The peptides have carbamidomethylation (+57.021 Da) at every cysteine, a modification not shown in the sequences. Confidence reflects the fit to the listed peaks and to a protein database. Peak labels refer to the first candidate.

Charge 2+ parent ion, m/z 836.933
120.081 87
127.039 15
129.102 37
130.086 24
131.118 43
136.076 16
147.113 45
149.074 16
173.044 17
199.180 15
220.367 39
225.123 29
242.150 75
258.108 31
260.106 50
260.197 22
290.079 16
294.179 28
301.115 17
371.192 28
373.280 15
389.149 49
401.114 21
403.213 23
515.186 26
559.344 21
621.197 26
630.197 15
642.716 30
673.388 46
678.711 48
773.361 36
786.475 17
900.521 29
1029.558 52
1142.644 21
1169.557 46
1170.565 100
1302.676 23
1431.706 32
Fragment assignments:
y1: 147.113
y2: 260.197
y3: 373.280
y5: 559.344
y6: 673.388
y7: 786.475
y8: 900.521
y9: 1029.558
y10: 1142.644
y11: 1302.676
y12: 1431.706
b2: 242.150
b3: 371.192
y1-H2O: 129.102
y1-NH3: 130.086
b2-NH3: 225.123
internal NGE: 301.115
Call: IQECIENINGEIIK
Estimated probability: 99%
Alternatives: none close
Modified residues: only the fixed ones
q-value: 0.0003

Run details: Derived from Plasmodium falciparum 3D7. Digestion was done with trypsin. Instrument: Q Exactive HF; fragmentation: HCD.